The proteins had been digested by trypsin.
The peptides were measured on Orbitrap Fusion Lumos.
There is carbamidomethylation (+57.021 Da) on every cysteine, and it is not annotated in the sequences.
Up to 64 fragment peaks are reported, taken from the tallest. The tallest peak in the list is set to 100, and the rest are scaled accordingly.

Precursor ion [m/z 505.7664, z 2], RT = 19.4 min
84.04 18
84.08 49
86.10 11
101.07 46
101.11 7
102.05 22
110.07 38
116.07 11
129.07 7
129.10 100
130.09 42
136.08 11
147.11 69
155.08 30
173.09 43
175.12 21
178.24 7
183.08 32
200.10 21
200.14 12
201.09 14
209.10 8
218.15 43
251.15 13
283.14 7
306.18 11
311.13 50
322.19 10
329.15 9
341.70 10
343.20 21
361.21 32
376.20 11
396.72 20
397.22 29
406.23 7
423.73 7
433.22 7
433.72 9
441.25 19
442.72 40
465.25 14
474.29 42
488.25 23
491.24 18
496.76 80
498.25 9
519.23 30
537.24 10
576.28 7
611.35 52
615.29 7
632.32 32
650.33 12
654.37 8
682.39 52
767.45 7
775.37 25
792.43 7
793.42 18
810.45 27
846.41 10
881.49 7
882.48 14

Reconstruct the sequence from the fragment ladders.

The precursor has m/z 505.7664 and charge 2+, which gives a neutral mass of 1009.518 Da.

y series, read from the C-terminus, starting from water plus a proton (19.018):
y1 147.11: +128.09 = K
y2 218.15: +71.04 = A
y3 361.21: +143.06 = E(+14.02)
y4 474.29: +113.08 = L/I
y5 611.35: +137.06 = H
y6 682.39: +71.04 = A
y7 810.45: +128.06 = Q
y8 881.49: +71.04 = A
Between the last y ion and the whole peptide (MH+): 129.04 = E

The b ladder begins at 1.007 (a proton) and is read from the N-terminus:
b2 201.09: +200.08 = a gap that may be A + E (this step gives no order)
b3 329.15: +128.06 = Q
b5 537.24: +208.09 = a gap that may be A + H (this step gives no order)
b6 650.33: +113.09 = L/I
The last b ion falls 342.18 short of MH+ minus water, which corresponds to a gap that may be R + W (this step gives no order)

Match = EAQAHLE(+14.02)AK, mass (calc.) = 1009.519 Da. Caveat: nothing in these steps tells L from I.

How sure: fairly confident, 90%
Marked peaks: 84.04 is immonium E-H2O | 84.08 is immonium K-NH3 | 86.10 is immonium L/I | 101.07 is immonium Q | 101.11 is immonium K | 102.05 is a1 | 110.07 is immonium H | 129.10 is y1-H2O | 130.09 is y1-NH3 | 147.11 is y1 | 173.09 is a2 | 183.08 is b2-H2O | 200.10 is int AQ | 200.14 is y2-H2O | 201.09 is b2 | 209.10 is int AH | 218.15 is y2 | 251.15 is int HL | 306.18 is y5^2+ | 311.13 is b3-H2O | 322.19 is int AHL | 329.15 is b3 | 341.70 is y6^2+ | 343.20 is y3-H2O | 361.21 is y3 | 396.72 is y7-H2O^2+ | 397.22 is y7-NH3^2+ | 441.25 is y8^2+ | 465.25 is int AHLE(+14.02) | 474.29 is y4 | 496.76 is parent-H2O^2+ | 519.23 is b5-H2O | 537.24 is b5 | 611.35 is y5 | 632.32 is b6-H2O | 650.33 is b6 | 682.39 is y6 | 775.37 is b7-H2O | 792.43 is y7-H2O | 793.42 is y7-NH3 | 810.45 is y7 | 846.41 is b8-H2O | 881.49 is y8